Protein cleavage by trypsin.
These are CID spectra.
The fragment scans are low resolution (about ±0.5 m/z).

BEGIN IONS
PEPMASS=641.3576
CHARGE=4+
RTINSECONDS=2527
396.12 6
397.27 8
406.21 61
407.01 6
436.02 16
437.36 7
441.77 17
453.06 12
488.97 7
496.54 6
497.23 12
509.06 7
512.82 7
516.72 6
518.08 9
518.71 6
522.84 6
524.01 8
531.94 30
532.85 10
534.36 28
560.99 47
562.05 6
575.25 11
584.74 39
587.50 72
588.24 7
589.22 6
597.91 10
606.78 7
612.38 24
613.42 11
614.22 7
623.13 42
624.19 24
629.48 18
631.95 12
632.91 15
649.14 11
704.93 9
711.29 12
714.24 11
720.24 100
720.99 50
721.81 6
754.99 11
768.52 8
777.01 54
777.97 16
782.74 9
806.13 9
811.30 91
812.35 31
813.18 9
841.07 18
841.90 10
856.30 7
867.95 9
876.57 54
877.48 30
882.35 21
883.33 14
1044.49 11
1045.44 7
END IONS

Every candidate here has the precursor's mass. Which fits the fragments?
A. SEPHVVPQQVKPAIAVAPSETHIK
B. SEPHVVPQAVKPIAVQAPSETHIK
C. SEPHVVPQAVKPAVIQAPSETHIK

SEPHVVPQAVKPAVIQAPSETHIK (C). Count of matched b and y ions: 17 for A, 21 for B and 23 for C.

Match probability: 99%
Explained peaks:
m/z 720.24: b14^2
m/z 811.30: y7
m/z 406.21: y7^2
m/z 876.57: b17^2
m/z 777.01: b15^2
m/z 560.99: b16^3
m/z 584.74: b17^3
m/z 812.35: y7+i
m/z 882.35: y8
m/z 841.07: b16^2
m/z 441.77: y8^2 or b13-H2O^3
m/z 883.33: y8+i
m/z 649.14: b6
m/z 1044.49: b10
m/z 714.24: y6
m/z 704.93: y20^3
m/z 397.27: y3
m/z 1045.44: b10+i
m/z 522.84: b10^2